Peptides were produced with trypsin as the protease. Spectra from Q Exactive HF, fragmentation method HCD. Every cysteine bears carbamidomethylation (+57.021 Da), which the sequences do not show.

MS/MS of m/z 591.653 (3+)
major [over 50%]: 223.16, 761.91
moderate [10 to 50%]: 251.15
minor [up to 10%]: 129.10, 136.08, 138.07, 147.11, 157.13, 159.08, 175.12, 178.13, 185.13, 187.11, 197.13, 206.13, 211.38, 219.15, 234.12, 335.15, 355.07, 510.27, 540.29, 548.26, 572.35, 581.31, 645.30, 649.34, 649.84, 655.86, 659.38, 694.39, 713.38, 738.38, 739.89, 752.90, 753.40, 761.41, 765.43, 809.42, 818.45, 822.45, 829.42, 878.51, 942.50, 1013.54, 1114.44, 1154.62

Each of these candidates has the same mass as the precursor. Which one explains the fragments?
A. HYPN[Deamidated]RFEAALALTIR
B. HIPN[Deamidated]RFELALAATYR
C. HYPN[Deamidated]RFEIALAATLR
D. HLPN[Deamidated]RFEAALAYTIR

B = HIPN[Deamidated]RFELALAATYR. Totals of matched b and y ions: 2 for A, 13 for B, 2 for C and 8 for D.

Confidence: very high
Ions assigned:
ion	m/z
imm(Y)	136.08
int(LA-CO)	157.13
y1+	175.12
int(LA)	185.13
a2+	223.16
b2+	251.15
y4+	510.27
b9++	540.29
y5+	581.31
int(PN[Deamidated]RFE)	645.30
y11++	655.86
y6+	694.39
y12++	713.38
y13-H2O++	752.90
y13-NH3++	753.40
y13++	761.91
y7+	765.43
y14++	818.45
y8+	878.51
y10+	1154.62